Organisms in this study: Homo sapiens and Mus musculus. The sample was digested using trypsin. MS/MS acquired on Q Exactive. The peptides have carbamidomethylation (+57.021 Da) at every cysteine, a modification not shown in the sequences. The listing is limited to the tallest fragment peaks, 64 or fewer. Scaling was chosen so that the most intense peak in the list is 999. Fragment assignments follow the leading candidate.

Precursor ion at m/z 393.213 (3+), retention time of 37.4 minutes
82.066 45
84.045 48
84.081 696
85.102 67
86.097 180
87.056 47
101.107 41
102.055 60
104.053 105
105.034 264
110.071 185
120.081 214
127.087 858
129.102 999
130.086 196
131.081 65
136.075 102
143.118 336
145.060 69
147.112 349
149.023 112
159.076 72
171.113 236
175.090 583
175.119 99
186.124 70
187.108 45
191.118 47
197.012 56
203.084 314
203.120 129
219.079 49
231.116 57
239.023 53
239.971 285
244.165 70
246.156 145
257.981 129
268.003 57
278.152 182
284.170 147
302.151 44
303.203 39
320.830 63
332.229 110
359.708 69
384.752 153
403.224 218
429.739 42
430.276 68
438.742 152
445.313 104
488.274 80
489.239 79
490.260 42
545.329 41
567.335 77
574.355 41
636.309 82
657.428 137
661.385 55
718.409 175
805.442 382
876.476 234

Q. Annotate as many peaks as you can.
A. {"y1": 147.112, "y3": 332.229, "y4": 445.313, "y5": 574.355, "y6": 661.385, "y7": 718.409, "y7²⁺": 359.708, "y8": 805.442, "y8²⁺": 403.224, "y9": 876.476, "y9²⁺": 438.742, "y10²⁺": 488.274, "b2": 203.084, "b3": 302.151, "y1-H2O": 129.102, "y1-NH3": 130.086, "y9-H2O²⁺": 429.739, "a2": 175.090, "imm E-H2O": 84.045, "imm K-NH3": 84.081, "imm L/I": 86.097, "imm K": 101.107, "imm E": 102.055, "imm M": 104.053}

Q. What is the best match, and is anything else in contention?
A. AMVASGSELGKK - 99%

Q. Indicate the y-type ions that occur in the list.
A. y1, y3, y4, y5, y6, y7, y8, y9 and y10.

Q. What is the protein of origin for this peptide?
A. Adenylate kinase 2, mitochondrial (AK2, P54819, Homo sapiens), residues 52 to 63 (not unique: other genes encoding it, 1).

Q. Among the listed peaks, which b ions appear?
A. b2 and b3.

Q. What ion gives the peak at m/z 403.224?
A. m/z 403.224 = y8²⁺; the last 8 residues (SGSELGKK), charge 2+.